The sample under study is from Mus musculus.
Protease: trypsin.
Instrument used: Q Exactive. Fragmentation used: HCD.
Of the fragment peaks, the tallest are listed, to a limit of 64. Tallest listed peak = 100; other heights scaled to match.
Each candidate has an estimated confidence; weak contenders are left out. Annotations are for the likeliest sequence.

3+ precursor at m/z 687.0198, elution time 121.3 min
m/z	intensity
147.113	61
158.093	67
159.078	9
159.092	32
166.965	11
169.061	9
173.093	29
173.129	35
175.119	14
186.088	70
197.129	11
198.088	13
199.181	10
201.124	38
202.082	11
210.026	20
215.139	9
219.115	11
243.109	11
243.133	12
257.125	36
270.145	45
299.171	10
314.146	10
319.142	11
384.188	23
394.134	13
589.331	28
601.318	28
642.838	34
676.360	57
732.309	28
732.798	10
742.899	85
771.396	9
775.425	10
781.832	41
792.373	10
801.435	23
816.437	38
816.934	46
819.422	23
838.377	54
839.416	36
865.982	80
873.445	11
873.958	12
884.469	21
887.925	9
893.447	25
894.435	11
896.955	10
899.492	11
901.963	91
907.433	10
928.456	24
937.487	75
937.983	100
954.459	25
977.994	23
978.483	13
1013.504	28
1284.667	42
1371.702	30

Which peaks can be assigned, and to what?
937.983  y17++ 13C
901.963  y16++
742.899  y13++
937.487  y17++
186.088  b2
158.093  a2
147.113  y1
816.934  y14++ 13C
1284.667  y11
816.437  y14++
201.124  internal IS
257.125  b3
173.129  internal IS-CO
642.838  y11++
159.092  immonium W
1371.702  y12
601.318  y5
893.447  y16-NH3++
197.129  internal LT-H2O
243.109  internal AGN
319.142  internal GNF
873.445  y15++
314.146  b4
169.061  b2-NH3
215.139  internal LT

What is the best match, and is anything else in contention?
1. NAAGNFISPSERLTPNGWK: firm

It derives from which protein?
2,4-dienoyl-CoA reductase [(3E)-enoyl-CoA-producing], mitochondrial (Decr1, Q9CQ62), residues 144 to 162.

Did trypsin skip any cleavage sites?
1, after R12.